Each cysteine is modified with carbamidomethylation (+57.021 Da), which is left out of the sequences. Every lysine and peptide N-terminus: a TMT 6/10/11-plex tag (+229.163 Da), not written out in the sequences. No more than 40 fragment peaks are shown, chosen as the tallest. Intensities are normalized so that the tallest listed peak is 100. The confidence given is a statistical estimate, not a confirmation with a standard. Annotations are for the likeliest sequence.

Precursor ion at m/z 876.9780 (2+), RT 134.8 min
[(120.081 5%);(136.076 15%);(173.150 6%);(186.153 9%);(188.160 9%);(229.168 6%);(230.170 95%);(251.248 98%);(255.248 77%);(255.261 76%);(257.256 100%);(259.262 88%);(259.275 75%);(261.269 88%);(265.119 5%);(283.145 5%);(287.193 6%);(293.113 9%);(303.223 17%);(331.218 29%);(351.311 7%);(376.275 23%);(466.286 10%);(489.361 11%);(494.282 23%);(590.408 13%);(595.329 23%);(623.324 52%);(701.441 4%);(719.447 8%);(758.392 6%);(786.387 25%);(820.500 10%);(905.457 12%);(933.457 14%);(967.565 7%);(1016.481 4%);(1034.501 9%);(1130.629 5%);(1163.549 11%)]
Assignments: 376.28 y1, 489.36 y2, 590.41 y3, 719.45 y4, 820.50 y5, 967.57 y6, 1130.63 y7, 331.22 b1, 494.28 b2, 623.32 b3, 786.39 b4, 933.46 b5, 1034.50 b6, 1163.55 b7, 701.44 y4-18, 303.22 a1, 466.29 a2, 595.33 a3, 758.39 a4, 905.46 a5, 120.08 imm F, 136.08 imm Y, 230.17 tag ion
Match: TYEYFTETLK
P(correct): 0.99
Elemental formula: C77[13C]8H127N13[15N]2O24
Monoisotopic mass: 1751.9387 Da
Precursor mass error: +1.5 ppm
Explained intensity: 39%
Bonds covered: 9 of 9
Measured neutral mass: 1751.941 Da

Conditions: The sample derives from Mytilus galloprovincialis. The sample: material: oocytes; multiplexed conditions: seawater control, DMSO 1.5 M, ethylene glycol 1.5 M, each cryoprotectant with flash freezing or monitored slow freezing; fraction: 4. enzyme=trypsin. The measurements were made on LTQ Orbitrap Elite.